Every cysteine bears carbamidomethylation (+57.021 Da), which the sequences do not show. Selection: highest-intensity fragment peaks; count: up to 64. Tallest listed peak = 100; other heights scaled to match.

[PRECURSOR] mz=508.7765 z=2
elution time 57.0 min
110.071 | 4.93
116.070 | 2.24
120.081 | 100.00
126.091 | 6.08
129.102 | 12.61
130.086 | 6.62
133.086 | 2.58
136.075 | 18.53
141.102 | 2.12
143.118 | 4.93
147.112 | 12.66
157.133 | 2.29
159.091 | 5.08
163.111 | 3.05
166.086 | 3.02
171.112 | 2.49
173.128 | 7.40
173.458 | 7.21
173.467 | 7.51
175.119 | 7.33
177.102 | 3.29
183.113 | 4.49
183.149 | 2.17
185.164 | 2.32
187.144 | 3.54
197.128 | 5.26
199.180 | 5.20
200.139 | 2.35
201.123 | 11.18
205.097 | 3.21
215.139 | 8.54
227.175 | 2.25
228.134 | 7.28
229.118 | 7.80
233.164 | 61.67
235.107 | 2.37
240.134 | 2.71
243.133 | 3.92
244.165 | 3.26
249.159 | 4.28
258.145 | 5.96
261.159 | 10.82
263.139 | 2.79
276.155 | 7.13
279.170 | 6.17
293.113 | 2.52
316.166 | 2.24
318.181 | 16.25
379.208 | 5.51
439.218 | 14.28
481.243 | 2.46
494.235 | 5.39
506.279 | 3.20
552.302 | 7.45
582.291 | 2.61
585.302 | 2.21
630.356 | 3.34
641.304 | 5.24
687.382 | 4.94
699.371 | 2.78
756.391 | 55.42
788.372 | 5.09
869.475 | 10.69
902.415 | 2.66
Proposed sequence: FLGFLYEK, probability 0.99
Elemental formula: C52H73N9O12 | Calculated mass: 1015.5379 Da | Mass error: +0.6 ppm | Matched intensity: 65% | Backbone bonds with an ion: 7 of 7 | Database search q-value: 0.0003 | Precursor neutral mass: 1015.538 Da | Stretches of unproven order: none
Fragment ions:
120.081 → immonium F
129.102 → y1-H2O
130.086 → y1-NH3
136.075 → immonium Y
143.118 → internal-LG-CO
147.112 → y1
171.112 → internal-LG
177.102 → internal-GF-CO
205.097 → internal-GF
233.164 → a2
258.145 → y2-H2O
261.159 → b2
276.155 → y2
293.113 → internal-YE
318.181 → b3
439.218 → y3
481.243 → internal-GFLY
552.302 → y4
699.371 → y5
756.391 → y6
869.475 → y7

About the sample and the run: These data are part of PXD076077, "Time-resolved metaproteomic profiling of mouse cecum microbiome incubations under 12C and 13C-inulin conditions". Digestion protease: trypsin. Data were collected with HCD fragmentation on Orbitrap Fusion.